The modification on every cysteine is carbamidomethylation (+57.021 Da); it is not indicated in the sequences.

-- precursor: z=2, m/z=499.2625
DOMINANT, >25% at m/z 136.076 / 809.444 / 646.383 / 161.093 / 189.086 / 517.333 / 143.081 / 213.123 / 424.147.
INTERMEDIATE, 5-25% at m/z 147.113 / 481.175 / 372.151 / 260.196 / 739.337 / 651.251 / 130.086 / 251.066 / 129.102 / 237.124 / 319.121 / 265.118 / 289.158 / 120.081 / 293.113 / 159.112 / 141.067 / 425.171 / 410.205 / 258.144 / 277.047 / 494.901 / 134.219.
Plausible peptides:
1. STYESAVLK	99%
Modified residues: none | Theoretical neutral mass: 996.5128 Da | Precursor error: -2.3 ppm | Bond coverage: 4 of 8 | From protein: DNA, SC012 (AO090012000157, Q2UDI8) | Residues: 186-194 | Organism: Aspergillus oryzae | Observed mass: 996.510 Da | Order taken from the database: S1-T2, Y3-E4, S5-V7
Peak assignments: 129.102 = y1-H2O, 130.086 = y1-NH3, 136.076 = imm. Y, 147.113 = y1, 161.093 = a2, 189.086 = b2, 237.124 = int TY-CO, 258.144 = int SAV, 260.196 = y2, 265.118 = int TY, 293.113 = int YE, 517.333 = y5, 809.444 = y7

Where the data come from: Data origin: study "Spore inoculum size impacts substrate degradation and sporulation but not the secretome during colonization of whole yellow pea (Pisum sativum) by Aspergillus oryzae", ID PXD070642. Organisms in this study: Lathyrus oleraceus and Aspergillus oryzae RIB40. Aqueous extracts of colonized peas; SDC lysis, TCEP/CAA reduction-alkylation, Lys-C/trypsin digestion, C18 cleanup; nanoLC C18 85 min gradient, Orbitrap Exploris 480 DDA HCD, technical triplicates. Sample conditions: material: aqueous extract of colonized pea; time: 7 days; medium: whole yellow pea (solid-state fermentation). The peptides result from digestion with trypsin. The instrument was Orbitrap Exploris 480.